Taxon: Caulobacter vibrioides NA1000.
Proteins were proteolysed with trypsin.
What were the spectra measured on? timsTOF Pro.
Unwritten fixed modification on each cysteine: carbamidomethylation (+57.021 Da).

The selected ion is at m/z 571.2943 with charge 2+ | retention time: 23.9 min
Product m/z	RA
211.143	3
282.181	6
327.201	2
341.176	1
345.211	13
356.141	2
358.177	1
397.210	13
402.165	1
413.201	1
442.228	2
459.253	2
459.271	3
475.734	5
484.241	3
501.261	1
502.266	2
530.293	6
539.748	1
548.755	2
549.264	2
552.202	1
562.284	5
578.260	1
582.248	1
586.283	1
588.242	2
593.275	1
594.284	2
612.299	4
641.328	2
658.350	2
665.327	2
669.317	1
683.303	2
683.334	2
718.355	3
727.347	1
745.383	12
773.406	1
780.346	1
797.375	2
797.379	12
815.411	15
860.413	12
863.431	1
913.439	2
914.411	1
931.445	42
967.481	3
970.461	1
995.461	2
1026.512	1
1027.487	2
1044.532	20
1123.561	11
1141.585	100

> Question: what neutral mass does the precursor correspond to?
Multiplying (m/z − 1.00728) by 2 gives a neutral mass of 1140.574 Da.

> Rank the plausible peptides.
- PLADSQANPTK | 0.99

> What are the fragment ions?
b2: 211.143
b3: 282.181
y3-H2O: 327.201
y3: 345.211
b4: 397.210
y4-NH3: 442.228
y4: 459.253
b5: 484.241
y5: 530.293
precursor-H2O++: 562.284
b6-H2O: 594.284
b6: 612.299
y6-NH3: 641.328
y6: 658.350
b7-H2O: 665.327
b7: 683.334
y7: 745.383
b8-NH3: 780.346
b8: 797.379
y8: 860.413
y9-H2O: 913.439
y9-NH3: 914.411
y9: 931.445
y10-H2O: 1026.512
y10: 1044.532
precursor: 1141.585

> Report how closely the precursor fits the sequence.
Taking 571.2960 as the calculated m/z, the error equals -3.0 ppm.

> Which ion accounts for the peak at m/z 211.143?
m/z 211.143, ion b2, the first 2 residues (PL), charge 1+.

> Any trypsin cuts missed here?
No, none.

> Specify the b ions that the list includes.
b2, b3, b4, b5, b6, b7 and b8.